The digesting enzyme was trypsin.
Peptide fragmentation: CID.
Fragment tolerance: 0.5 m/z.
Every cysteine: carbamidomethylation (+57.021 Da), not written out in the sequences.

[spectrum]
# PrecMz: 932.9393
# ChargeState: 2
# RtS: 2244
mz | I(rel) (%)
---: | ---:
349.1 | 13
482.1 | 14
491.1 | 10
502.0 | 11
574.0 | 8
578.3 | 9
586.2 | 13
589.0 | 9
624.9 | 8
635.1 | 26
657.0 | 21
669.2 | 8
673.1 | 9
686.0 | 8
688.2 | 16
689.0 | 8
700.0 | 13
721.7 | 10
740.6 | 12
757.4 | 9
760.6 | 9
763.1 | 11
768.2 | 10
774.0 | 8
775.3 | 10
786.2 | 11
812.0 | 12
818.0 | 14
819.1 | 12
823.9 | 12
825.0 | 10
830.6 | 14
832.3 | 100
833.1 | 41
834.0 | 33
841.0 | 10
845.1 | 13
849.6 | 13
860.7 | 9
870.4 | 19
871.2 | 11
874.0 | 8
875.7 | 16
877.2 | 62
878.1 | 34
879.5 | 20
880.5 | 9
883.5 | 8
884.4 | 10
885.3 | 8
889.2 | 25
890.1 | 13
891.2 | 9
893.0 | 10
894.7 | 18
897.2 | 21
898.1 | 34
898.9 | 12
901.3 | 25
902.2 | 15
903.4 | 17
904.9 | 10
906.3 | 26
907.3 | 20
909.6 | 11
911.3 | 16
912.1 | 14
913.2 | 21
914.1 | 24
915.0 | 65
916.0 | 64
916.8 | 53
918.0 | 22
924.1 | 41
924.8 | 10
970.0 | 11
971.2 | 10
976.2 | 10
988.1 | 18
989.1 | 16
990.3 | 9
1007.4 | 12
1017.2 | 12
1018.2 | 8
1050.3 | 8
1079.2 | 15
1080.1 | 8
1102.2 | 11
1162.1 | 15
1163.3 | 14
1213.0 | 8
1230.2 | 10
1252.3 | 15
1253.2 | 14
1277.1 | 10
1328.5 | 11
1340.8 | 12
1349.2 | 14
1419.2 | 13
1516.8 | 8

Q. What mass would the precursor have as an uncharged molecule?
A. 1863.864 Da, from (m/z − 1.00728) × 2.

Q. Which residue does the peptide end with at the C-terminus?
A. Residue: lysine (K).

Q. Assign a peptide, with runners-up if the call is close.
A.
- SNPFAADDAVNQGSAATTK	confident, 99%

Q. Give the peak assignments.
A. 349.1 -> y3; 491.1 -> y5; 635.1 -> y7; 686.0 -> b7-NH3; 763.1 -> y8; 818.0 -> b8; 832.3 -> y17 2+; 877.2 -> y9; 878.1 -> y9 isotope; 889.2 -> b9; 890.1 -> b9 isotope; 924.1 -> precursor-H2O 2+; 976.2 -> y10; 988.1 -> b10; 1102.2 -> b11; 1162.1 -> y12; 1163.3 -> y12 isotope; 1230.2 -> b12